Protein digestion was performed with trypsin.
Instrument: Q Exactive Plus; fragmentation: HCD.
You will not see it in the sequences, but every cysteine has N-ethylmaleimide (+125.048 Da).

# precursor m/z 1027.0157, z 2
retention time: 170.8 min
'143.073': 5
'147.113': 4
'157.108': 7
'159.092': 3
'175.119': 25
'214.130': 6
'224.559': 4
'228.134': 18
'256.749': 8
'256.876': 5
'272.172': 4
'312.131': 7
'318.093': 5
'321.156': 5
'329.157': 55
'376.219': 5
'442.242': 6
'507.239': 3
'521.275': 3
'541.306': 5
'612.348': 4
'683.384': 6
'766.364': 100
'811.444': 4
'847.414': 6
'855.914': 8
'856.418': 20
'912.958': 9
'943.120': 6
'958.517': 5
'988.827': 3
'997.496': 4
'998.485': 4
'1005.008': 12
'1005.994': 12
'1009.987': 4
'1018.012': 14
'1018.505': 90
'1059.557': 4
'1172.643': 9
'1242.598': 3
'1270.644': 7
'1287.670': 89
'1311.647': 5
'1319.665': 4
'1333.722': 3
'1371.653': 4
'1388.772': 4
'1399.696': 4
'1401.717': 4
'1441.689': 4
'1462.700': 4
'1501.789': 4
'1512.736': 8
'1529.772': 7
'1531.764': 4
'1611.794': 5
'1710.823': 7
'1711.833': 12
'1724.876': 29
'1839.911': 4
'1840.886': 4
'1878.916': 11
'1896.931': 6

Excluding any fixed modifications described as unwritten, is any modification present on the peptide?
None.

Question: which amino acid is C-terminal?
Arginine [R].

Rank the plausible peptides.
1. RGDLVAAQFTLDNQWYR 0.99

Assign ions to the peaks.
175.119: y1; 766.364: y5; 1242.598: y9; 1441.689: y11; 1512.736: y12; 1611.794: y13; 1724.876: y14; 1839.911: y15; 1896.931: y16; 214.130: b2; 329.157: b3; 442.242: b4; 541.306: b5; 612.348: b6; 683.384: b7; 811.444: b8; 958.517: b9; 1059.557: b10; 1172.643: b11; 1287.670: b12; 1401.717: b13; 1529.772: b14; 1878.916: b16; 157.108: y1-H2O; 321.156: y2-NH3; 507.239: y3-NH3; 312.131: b3-NH3; 521.275: b10-H2O++; 1270.644: b12-NH3; 1018.012: precursor-H2O++; 1018.505: precursor-NH3++; 159.092: immonium W